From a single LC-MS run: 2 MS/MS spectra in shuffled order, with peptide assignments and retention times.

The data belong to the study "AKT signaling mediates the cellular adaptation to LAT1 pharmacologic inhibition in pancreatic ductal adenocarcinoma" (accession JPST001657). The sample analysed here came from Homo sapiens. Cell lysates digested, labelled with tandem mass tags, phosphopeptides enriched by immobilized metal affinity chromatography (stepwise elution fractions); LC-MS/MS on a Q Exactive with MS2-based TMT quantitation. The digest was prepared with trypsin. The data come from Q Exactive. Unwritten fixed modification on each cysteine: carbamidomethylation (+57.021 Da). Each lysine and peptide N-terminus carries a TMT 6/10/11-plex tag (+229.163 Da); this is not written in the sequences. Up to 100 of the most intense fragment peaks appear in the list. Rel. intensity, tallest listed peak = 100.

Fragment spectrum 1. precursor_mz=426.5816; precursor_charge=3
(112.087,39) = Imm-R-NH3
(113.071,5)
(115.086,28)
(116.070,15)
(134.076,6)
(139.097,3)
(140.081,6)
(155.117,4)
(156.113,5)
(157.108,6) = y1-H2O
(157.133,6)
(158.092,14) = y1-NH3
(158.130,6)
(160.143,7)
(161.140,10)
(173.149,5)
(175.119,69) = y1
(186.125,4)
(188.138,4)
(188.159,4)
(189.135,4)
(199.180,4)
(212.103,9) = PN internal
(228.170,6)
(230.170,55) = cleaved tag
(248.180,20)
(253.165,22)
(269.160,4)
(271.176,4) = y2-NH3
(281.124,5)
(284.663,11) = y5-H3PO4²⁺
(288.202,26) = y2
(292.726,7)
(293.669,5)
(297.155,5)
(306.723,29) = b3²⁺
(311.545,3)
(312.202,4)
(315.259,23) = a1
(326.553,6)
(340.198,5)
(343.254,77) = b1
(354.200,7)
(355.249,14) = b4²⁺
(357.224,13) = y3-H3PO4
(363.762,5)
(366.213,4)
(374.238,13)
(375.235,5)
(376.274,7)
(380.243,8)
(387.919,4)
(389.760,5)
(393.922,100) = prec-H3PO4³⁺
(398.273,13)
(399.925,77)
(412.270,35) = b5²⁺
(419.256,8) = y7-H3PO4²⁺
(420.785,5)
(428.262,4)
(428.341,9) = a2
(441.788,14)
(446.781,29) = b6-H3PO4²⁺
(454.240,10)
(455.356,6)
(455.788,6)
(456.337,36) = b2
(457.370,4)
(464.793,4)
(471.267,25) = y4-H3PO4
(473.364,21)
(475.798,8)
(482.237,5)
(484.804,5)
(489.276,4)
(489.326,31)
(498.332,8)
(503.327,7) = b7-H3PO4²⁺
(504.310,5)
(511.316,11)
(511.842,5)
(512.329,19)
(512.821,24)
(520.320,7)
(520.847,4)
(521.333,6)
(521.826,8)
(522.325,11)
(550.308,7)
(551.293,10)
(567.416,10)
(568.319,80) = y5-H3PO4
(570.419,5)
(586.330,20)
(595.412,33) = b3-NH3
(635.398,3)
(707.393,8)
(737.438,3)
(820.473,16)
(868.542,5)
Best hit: LLRPNS(+79.97)LR - 99%
RT (min): 56.4

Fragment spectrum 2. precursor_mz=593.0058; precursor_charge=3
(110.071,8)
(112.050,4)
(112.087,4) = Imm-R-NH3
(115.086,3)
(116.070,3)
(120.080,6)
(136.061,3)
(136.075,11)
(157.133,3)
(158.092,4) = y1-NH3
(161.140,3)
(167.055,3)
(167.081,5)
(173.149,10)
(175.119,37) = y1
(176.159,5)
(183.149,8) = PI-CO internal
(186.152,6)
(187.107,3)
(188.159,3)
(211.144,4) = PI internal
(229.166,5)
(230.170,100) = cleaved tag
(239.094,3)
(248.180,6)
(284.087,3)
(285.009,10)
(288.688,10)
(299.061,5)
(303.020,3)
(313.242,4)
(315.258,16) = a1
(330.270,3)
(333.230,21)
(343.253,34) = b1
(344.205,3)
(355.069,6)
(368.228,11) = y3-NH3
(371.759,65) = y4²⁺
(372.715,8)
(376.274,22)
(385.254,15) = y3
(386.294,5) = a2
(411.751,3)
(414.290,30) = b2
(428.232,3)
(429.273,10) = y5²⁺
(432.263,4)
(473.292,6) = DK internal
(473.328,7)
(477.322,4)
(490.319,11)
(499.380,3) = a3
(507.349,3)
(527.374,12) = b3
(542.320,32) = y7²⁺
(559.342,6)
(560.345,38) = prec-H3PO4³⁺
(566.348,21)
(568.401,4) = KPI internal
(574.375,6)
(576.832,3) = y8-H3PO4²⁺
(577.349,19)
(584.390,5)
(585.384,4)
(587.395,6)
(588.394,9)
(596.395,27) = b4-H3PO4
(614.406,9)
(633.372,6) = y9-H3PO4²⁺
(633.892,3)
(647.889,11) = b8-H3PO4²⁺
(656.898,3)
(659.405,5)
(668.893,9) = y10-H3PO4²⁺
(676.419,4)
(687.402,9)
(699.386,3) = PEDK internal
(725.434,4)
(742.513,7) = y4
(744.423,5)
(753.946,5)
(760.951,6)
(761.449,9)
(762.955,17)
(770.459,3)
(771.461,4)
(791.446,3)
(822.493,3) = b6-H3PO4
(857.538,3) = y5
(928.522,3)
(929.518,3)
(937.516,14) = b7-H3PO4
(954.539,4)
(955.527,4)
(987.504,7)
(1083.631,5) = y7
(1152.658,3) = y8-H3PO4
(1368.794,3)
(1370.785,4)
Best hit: LALS(+79.97)PEDKPIR - 99%
RT (min): 67.7